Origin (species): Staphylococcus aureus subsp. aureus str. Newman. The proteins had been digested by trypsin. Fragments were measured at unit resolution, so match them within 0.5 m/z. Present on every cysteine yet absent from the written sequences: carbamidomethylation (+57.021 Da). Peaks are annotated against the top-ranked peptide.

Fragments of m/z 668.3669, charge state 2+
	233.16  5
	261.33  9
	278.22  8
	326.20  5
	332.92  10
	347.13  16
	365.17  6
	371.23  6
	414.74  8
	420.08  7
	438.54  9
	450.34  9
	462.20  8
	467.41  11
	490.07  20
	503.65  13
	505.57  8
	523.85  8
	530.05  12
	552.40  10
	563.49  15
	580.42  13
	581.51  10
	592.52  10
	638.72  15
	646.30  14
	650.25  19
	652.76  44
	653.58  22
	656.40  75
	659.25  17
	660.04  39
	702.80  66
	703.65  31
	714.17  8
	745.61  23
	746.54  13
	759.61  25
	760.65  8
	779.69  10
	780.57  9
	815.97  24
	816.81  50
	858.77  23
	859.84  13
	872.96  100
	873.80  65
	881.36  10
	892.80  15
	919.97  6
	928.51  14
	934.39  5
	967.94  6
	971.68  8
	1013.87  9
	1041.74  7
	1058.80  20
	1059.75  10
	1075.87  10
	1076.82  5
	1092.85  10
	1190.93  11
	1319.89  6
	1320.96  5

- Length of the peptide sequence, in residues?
  Peptide length = 11 residues.

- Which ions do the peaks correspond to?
  y4 (503.65); y6 (745.61); y7 (858.77); y8 (971.68); y9 (1058.80); b2 (278.22); b3 (365.17); b9 (1075.87); y9-17 (1041.74); b3-18 (347.13); a4 (450.34); a5 (563.49); y2 or b2-17 (261.33); y6 iso1 (746.54); y7 iso1 (859.84); y9 iso1 (1059.75); b9 iso1 (1076.82)

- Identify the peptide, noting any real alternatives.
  {"YNSILNKLENK": "99%"}

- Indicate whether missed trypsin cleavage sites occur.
  After K7; 1 in total.

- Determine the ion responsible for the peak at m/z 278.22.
  The peak at m/z 278.22 is b2: the first 2 residues (YN), charge 1+.